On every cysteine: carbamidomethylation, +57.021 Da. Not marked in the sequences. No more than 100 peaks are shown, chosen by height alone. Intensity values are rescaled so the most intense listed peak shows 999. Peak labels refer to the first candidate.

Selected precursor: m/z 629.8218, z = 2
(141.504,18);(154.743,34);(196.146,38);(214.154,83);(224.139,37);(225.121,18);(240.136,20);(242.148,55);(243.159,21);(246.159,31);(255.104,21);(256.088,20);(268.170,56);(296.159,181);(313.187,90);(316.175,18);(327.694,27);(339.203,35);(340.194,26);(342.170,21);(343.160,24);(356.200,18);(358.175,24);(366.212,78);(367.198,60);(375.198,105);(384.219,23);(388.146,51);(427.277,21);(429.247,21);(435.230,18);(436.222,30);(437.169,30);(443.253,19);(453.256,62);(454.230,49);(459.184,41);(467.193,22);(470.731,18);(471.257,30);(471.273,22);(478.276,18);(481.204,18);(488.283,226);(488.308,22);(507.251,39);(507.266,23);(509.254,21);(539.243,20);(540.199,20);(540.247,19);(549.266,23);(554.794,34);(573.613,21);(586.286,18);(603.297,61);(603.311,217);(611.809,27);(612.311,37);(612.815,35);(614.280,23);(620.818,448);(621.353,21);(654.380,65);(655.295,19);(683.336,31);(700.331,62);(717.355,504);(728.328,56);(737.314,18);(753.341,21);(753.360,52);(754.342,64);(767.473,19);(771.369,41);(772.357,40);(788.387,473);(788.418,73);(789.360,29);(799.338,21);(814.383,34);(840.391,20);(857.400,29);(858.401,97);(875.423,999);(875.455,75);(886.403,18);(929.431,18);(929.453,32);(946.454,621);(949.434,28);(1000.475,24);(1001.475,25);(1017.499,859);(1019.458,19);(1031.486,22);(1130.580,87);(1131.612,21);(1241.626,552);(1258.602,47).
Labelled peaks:
m/z 246.159: y2+ +AR
m/z 375.198: y3+ +E
m/z 488.283: y4+ +L
m/z 603.311: y5+ +D
m/z 717.355: y6+ +N
m/z 788.387: y7+ +A
m/z 875.423: y8+ +S
m/z 946.454: y9+ +A
m/z 1017.499: y10+ +A
m/z 509.254: y10++
m/z 1130.580: y11+ +L
m/z 242.148: b2+ +QL
m/z 313.187: b3+ +A
m/z 384.219: b4+ +A
m/z 471.257: b5+ +S
m/z 771.369: b8+ +AND
m/z 358.175: y3-NH3+
m/z 586.286: y5-NH3+
m/z 700.331: y6-NH3+
m/z 857.400: y8-H2O+
m/z 858.401: y8-NH3+
m/z 929.431: y9-NH3+
m/z 1000.475: y10-NH3+
m/z 224.139: b2-H2O+
m/z 225.121: b2-NH3+
m/z 296.159: b3-NH3+
m/z 366.212: b4-H2O+
m/z 367.198: b4-NH3+
m/z 454.230: b5-NH3+
m/z 753.360: b8-H2O+
m/z 754.342: b8-NH3+
m/z 214.154: a2+
m/z 620.818: p-H2O++
m/z 343.160: int(NDL)
m/z 388.146: int(SAND)
m/z 1001.475: y10-NH3+ iso1
Best candidate: QLAASANDLEAR
Reliability: 0.99
Matched intensity: 71%
Cleavages seen: 10 of 11
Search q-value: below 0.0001
Protein's organism: Schizosaccharomyces pombe
Measured neutral mass: 1257.629 Da
Order taken from the database: A11-R12

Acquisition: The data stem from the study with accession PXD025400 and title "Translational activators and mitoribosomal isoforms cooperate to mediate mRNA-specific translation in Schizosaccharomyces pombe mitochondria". The sample originates from Schizosaccharomyces pombe 927. The sample: material: mitochondria; extract: anti-cMyc immunoprecipitate. Digested with trypsin. Run on timsTOF Pro.